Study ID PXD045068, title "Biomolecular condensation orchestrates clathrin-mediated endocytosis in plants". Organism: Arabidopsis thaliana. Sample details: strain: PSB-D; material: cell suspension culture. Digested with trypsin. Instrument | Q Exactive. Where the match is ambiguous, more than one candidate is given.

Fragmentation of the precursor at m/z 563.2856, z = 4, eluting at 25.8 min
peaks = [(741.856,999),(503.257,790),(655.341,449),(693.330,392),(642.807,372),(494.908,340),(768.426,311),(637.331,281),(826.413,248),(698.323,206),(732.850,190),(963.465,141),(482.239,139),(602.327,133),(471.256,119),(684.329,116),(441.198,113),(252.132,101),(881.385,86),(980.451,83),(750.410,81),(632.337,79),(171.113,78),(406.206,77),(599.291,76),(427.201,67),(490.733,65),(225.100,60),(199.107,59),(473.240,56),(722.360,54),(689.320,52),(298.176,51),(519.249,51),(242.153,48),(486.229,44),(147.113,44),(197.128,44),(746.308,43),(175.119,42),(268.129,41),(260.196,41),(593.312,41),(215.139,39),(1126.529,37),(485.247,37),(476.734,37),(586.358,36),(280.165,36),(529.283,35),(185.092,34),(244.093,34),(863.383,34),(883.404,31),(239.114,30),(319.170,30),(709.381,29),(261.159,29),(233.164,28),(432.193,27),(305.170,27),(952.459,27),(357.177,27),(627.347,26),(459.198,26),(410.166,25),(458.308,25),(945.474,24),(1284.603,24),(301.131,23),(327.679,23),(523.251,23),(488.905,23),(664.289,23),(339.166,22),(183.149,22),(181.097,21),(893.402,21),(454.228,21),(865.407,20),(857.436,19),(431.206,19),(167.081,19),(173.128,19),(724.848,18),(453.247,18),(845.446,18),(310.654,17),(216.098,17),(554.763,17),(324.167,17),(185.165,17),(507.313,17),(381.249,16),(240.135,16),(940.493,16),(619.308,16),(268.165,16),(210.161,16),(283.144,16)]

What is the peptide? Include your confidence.
KVNEPSIPTSAYHSHVPSSGR (almost certain, 99%)

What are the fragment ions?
{"175.119": "y1", "319.170": "y3", "406.206": "y4", "503.257": "y5", "252.132": "y5^2+", "602.327": "y6", "826.413": "y8", "963.465": "y9", "482.239": "y9^2+", "1126.529": "y10", "599.291": "y11^2+", "1284.603": "y12", "642.807": "y12^2+", "693.330": "y13^2+", "741.856": "y14^2+", "494.908": "y14^3+", "471.256": "b4", "655.341": "b6", "768.426": "b7", "485.247": "y5-18", "486.229": "y5-17", "722.360": "y7-17", "945.474": "y9-18", "473.240": "y9-18^2+", "554.763": "y10-18^2+", "684.329": "y13-18^2+", "732.850": "y14-18^2+", "210.161": "b2-18", "453.247": "b4-18", "454.228": "b4-17", "637.331": "b6-18", "750.410": "b7-18", "627.347": "a6", "167.081": "internal-PS-18", "171.113": "internal-PT-28", "181.097": "internal-PT-18", "185.092": "internal-PS", "197.128": "internal-VP", "199.107": "internal-PT", "216.098": "internal-NE-28", "244.093": "internal-NE", "280.165": "internal-PSI-18", "298.176": "internal-PSI", "301.131": "internal-YH", "324.167": "internal-SHV", "357.177": "internal-PTSA", "459.198": "internal-SAYH"}